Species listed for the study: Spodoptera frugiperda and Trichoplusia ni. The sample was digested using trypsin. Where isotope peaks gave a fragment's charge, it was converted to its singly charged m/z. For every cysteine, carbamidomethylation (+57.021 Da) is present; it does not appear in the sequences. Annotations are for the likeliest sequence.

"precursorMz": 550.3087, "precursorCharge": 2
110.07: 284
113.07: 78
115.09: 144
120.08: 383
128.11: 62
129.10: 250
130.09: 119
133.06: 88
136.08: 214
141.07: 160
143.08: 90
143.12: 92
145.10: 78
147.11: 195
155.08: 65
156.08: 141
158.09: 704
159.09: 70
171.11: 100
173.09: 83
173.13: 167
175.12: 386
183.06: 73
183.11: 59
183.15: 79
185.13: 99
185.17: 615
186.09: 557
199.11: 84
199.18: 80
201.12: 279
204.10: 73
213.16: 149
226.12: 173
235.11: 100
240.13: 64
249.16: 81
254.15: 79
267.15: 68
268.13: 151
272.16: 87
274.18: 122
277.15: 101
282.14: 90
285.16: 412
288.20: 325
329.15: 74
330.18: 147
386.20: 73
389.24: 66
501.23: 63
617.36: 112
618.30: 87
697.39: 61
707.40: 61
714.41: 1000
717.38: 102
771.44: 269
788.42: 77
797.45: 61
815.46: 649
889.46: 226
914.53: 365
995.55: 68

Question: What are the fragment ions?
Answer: 175.12: y1, 288.20: y2, 617.36: y5, 714.41: y6, 815.46: y7, 914.53: y8, 186.09: b2, 285.16: b3, 386.20: b4, 697.39: y6-17, 797.45: y7-18, 267.15: b3-18, 268.13: b3-17, 158.09: a2, 143.12: internal AV-28, 171.11: internal AV, 173.13: internal VT-28, 183.11: internal VT-18, 199.11: internal TP, 201.12: internal VT, 254.15: internal AVT-18, 272.16: internal AVT

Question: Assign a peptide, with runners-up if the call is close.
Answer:
1. NAVTPTVELR (very strong)

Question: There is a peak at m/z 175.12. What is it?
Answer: m/z 175.12 is due to y1, that is, the last residue (R), charge 1+.

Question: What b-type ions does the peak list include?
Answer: b2, b3 and b4.

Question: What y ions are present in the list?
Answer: y1, y2, y5, y6, y7 and y8.

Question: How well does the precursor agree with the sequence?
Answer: Taking 550.3089 as the calculated m/z, the error equals -0.4 ppm.